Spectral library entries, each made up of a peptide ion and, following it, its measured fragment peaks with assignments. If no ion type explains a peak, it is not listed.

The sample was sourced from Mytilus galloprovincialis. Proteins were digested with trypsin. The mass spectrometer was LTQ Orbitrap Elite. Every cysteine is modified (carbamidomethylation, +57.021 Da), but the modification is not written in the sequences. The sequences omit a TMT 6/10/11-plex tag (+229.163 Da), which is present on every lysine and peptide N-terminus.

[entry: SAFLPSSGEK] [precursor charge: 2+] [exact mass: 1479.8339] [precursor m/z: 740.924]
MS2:
120.081 (2.9) = imm F
185.092 (1.7) = int. PS
230.170 (48.4) = whole tag
289.208 (8.2) = a1
317.202 (15.8) = b1
360.245 (13.8) = a2
370.229 (2.4) = b2-H2O
376.276 (15.9) = y1
388.239 (35.7) = b2
458.188 (3.3) = int. PSSGE
505.320 (2.7) = y2
507.313 (24.9) = a3
535.308 (69.6) = b3
562.340 (10.0) = y3
620.397 (16.7) = a4
648.393 (30.8) = b4
736.403 (10.8) = y5
815.445 (5.4) = y6-H2O
833.457 (100.0) = y6
946.544 (14.3) = y7
1093.607 (4.7) = y8
1105.569 (3.5) = b9
1164.636 (6.0) = y9
1480.836 (4.2) = p
//
Reliability: 99%

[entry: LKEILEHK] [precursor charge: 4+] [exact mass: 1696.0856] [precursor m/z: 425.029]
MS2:
102.054 (20.3) = imm E
110.071 (84.6) = imm H
230.170 (55.6) = whole tag
267.109 (5.6) = int. EH
343.254 (8.7) = b1
376.276 (100.0) = y1
513.334 (55.8) = y2
624.366 (11.0) = y3-H2O
642.378 (16.6) = y3
755.458 (11.2) = y4
829.552 (17.6) = b3
942.639 (6.9) = b4
//
Reliability: 99%

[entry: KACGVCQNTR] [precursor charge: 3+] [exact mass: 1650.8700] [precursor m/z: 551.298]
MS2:
133.043 (22.8) = imm C(cam)
158.092 (9.5) = y1-NH3
175.119 (67.1) = y1
230.171 (69.6) = whole tag
373.182 (23.7) = y3-NH3
390.209 (9.4) = y3
501.240 (10.8) = y4-NH3
518.268 (15.0) = y4
678.297 (46.7) = y5
834.389 (57.5) = y7
994.429 (35.9) = y8
1065.453 (100.0) = y9
//
Reliability: 99%

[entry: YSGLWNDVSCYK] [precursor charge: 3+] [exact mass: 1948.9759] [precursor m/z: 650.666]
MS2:
133.043 (8.5) = imm C(cam)
136.075 (12.6) = imm Y
159.091 (65.7) = imm W
187.107 (5.9) = int. VS
202.081 (6.5) = int. ND-CO
230.077 (5.7) = int. ND
230.169 (44.9) = whole tag
376.274 (47.4) = y1
393.230 (6.6) = b1
480.265 (9.0) = b2
537.285 (63.6) = b3
539.337 (64.0) = y2
699.364 (30.3) = y3
786.400 (100.0) = y4
808.447 (23.7) = a5
836.447 (26.1) = b5
1065.518 (71.4) = b7
//
Reliability: 99%

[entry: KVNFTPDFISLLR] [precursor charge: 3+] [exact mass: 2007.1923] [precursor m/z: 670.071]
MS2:
120.081 (27.3) = imm F
175.119 (39.3) = y1
230.170 (53.3) = whole tag
271.176 (10.4) = y2-NH3
288.203 (4.7) = y2
360.155 (16.6) = int. PDF
488.319 (13.9) = y4
587.428 (6.0) = b1
601.403 (9.9) = y5
748.473 (68.5) = y6
772.543 (4.5) = a3
800.540 (11.2) = b3
863.490 (14.7) = y7
919.613 (9.0) = a4
947.601 (6.8) = b4
960.553 (100.0) = y8
1048.655 (13.4) = b5
1061.595 (17.4) = y9
1208.658 (15.7) = y10
1260.733 (8.7) = b7
1305.687 (4.3) = y11-NH3
1322.708 (11.5) = y11
1403.772 (4.4) = y12-H2O
1421.778 (24.1) = y12
//
Reliability: 99%